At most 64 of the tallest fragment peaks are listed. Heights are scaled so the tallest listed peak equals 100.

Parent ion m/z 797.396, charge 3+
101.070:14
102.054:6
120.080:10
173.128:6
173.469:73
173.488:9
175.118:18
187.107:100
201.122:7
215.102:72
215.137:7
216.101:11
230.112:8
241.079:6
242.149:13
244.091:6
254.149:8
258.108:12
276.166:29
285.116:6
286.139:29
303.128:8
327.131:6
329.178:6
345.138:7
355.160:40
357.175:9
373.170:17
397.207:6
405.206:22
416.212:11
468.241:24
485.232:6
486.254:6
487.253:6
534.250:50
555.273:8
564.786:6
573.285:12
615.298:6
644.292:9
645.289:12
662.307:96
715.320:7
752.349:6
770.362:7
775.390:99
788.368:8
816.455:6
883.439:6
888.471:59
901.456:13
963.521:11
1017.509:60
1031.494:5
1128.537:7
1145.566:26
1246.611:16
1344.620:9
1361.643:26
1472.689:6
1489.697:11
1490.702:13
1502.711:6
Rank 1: unassigned
Precursor neutral mass: 2389.166 Da

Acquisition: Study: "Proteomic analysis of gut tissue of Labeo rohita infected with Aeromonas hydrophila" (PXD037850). Origin (species): Labeo rohita. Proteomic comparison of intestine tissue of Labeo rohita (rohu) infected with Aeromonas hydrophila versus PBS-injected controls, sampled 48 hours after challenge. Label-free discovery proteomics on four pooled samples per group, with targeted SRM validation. Sample conditions: material: intestine tissue; treatment: vehicle (PBS injection); time: 48 hours post infection. The digest was prepared with trypsin. Instrument = Orbitrap Fusion; fragmentation = HCD.